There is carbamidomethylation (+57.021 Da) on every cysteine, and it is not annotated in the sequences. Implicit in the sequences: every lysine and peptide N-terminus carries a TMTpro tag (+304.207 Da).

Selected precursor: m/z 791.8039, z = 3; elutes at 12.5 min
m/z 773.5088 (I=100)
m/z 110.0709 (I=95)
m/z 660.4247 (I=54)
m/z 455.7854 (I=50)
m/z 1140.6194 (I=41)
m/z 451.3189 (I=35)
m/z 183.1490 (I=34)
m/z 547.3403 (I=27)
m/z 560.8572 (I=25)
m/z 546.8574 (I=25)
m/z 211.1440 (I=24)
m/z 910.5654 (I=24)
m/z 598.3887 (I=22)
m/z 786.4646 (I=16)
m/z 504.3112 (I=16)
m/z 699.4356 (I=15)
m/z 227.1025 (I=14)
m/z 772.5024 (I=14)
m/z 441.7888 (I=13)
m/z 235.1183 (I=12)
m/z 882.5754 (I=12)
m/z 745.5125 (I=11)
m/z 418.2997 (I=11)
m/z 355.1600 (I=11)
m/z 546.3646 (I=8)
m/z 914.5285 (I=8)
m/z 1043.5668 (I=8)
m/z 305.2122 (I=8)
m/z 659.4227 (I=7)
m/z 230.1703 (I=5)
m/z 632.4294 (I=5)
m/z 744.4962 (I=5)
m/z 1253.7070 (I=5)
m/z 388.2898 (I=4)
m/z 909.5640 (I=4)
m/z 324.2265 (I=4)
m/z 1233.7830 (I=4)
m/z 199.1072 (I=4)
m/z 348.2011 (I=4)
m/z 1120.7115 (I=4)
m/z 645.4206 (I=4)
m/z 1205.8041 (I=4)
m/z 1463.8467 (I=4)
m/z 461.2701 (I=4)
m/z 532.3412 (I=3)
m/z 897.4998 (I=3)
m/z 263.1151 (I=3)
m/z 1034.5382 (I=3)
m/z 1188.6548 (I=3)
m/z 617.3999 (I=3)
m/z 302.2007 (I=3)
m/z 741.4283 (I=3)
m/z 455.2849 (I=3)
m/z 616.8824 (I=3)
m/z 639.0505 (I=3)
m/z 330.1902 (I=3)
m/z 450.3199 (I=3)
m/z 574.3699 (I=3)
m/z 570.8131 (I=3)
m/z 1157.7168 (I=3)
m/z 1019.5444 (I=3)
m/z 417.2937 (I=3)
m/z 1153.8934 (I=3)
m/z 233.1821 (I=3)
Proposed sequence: LELLHPIIPEQSTFK
P(correct): 0.99
Formula: C99[13C]14H183N21[15N]4O29
Monoisotopic mass: 2372.3965 Da
Mass error: -2.8 ppm
Bond coverage: 14 of 14
From protein: Protein SGT1 homolog (SUGT1, Q9Y2Z0)
Measured neutral mass: 2372.390 Da
Residues whose order the peaks leave open: none
Identified fragments:
b4 773.5088
imm. H 110.0709
b3 660.4247
b5++ 455.7854
y7 1140.6194
y1 451.3189
int. PI-CO 183.1490
b2 547.3403
b7++ 560.8572
int. PI 211.1440
b5 910.5654
y2 598.3887
y4 786.4646
b6++ 504.3112
y3 699.4356
int. PE 227.1025
int. HP 235.1183
a5 882.5754
a4 745.5125
b1 418.2997
int. PEQ 355.1600
y5 914.5285
y6 1043.5668
intact tag 305.2122
a3 632.4294
y8 1253.7070
int. PII 324.2265
b8 1233.7830
int. PE-CO 199.1072
int. LHP 348.2011
b7 1120.7115
y10 1463.8467
y5-NH3 897.4998
b8++ 617.3999
y7++ 570.8131

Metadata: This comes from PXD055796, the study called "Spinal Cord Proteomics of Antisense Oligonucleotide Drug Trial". The sample derives from Homo sapiens. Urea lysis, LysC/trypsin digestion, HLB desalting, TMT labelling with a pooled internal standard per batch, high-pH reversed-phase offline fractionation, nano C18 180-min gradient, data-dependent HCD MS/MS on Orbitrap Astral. Recorded for this sample: run type: fraction series; material: spinal cord tissue; extract: high-pH reversed-phase peptide fraction; fraction: 23. The protease here was trypsin. Fragmentation by HCD; spectra measured on Orbitrap Astral.